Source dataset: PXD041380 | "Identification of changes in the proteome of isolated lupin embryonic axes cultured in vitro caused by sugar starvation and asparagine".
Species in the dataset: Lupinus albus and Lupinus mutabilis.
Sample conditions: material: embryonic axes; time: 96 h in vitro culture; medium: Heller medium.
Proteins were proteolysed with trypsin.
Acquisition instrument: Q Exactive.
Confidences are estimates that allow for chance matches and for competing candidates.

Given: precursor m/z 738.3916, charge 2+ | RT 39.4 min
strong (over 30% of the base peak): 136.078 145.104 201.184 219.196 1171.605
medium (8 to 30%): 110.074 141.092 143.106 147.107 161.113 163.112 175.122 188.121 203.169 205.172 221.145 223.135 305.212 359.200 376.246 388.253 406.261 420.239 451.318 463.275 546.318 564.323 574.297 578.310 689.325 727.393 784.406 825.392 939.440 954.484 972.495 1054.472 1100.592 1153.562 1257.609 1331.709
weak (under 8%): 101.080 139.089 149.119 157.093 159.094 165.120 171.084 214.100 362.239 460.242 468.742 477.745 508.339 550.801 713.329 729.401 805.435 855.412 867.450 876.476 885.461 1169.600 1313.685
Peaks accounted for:
tag ion 305.212
b1 406.261
y1 451.318
b2 463.275
b3 578.310
b5 805.435
b6 876.476
Proposed peptide: [iTRAQ8plex]-TGDVQAC[Methylthio]K[iTRAQ8plex] - 90%
PTMs: an iTRAQ 8-plex tag on the N-terminus, methylthio (MMTS) blocking on C7 and an iTRAQ 8-plex tag on K8
Error: -3.2 ppm
Explained intensity: 9%
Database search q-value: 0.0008
From protein: Dolichyl-diphosphooligosaccharide--protein glycosyltransferase subunit 1 (LLUT_LOCUS20016, A0AAV1XBL7)
Location: 506-513
Observed mass: 1474.769 Da